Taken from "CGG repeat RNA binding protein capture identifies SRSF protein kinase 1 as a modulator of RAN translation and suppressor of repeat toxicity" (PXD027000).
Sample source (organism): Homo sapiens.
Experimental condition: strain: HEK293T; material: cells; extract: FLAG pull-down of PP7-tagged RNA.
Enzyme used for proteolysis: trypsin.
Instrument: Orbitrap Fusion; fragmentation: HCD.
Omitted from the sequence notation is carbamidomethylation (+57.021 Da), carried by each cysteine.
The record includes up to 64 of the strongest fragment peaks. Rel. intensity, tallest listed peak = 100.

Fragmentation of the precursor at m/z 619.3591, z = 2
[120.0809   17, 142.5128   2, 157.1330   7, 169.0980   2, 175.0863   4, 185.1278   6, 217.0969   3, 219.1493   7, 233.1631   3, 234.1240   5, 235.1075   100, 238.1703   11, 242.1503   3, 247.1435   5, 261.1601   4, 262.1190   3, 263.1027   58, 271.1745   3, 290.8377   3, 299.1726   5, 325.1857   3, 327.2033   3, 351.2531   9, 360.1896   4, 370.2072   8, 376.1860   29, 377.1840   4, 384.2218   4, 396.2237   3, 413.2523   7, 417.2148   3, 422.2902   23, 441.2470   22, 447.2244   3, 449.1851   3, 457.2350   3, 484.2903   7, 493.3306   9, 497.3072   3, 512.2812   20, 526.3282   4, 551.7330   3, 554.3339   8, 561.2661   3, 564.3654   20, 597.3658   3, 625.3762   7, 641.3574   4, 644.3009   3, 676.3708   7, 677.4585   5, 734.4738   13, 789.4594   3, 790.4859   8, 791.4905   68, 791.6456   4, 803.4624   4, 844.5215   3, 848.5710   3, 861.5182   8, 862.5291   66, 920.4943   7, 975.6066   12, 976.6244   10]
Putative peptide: DFLAGGIAAAISK[Label:2H(4)], 99%
PTMs: a SILAC label on K13 | Molecular formula: C56H88[2H]4N14O17 | Calculated monoisotopic mass: 1236.7016 Da | Mass error: +1.7 ppm | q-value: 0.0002 | Protein's organism: Homo sapiens | Measured neutral mass: 1236.704 Da | Order not shown by the fragments: D1-F2, S12-K13
Interpreted peaks: 238.1703 = y2 | 351.2531 = y3 | 422.2902 = y4 | 493.3306 = y5 | 564.3654 = y6 | 677.4585 = y7 | 734.4738 = y8 | 791.4905 = y9 | 862.5291 = y10 | 975.6066 = y11 | 263.1027 = b2 | 376.1860 = b3 | 447.2244 = b4 | 561.2661 = b6 | 844.5215 = y10-H2O | 235.1075 = a2 | 157.1330 = internal LA-CO | 185.1278 = internal LA | 233.1631 = internal FL-CO | 242.1503 = internal LAG | 261.1601 = internal FL | 299.1726 = internal LAGG | 327.2033 = internal IAAA | 120.0809 = immonium F